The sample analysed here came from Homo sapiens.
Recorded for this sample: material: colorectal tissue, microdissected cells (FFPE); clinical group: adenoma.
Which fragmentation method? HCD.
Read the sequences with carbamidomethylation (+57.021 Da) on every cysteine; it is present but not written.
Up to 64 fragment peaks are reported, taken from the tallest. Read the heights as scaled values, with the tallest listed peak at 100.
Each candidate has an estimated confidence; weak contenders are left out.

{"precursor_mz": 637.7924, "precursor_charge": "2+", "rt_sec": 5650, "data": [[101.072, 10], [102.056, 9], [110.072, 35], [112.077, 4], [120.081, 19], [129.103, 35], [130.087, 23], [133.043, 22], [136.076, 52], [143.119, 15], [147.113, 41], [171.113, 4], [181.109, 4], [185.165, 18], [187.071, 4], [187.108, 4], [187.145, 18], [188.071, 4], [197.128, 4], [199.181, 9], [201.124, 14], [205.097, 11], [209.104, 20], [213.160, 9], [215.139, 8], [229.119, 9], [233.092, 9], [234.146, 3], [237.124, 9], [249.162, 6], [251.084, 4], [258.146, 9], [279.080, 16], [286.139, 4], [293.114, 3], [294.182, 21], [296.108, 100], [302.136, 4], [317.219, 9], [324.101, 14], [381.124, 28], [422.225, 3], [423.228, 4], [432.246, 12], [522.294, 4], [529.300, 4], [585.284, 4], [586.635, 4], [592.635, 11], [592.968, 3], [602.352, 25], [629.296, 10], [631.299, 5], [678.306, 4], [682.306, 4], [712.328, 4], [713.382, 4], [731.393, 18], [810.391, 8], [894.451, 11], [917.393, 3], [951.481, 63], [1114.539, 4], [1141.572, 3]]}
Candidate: CYGYEGIDAVK
Certainty: 0.99
Modified residues: only the fixed ones; Precursor mass error: +4.2 ppm; Protein: Eukaryotic translation initiation factor 2 subunit 1 (EIF2S1, P05198); Protein positions: 199-209; Protein's organism: Homo sapiens; Observed mass: 1273.570 Da
Marked peaks:
ion	m/z
imm(E)	102.06
y1-H2O+	129.10
y1-NH3+	130.09
a1+	133.04
imm(Y)	136.08
int. GI-CO	143.12
y1+	147.11
int. GI	171.11
int. EG	187.07
int. ID-CO	201.12
int. ID	229.12
int. GID	286.14
int. YE	293.11
a2+	296.11
y3+	317.22
b2+	324.10
b3+	381.12
y4+	432.25
y6+	602.35
y7-H2O+	713.38
y7+	731.39
y8+	894.45
y9+	951.48
y10+	1114.54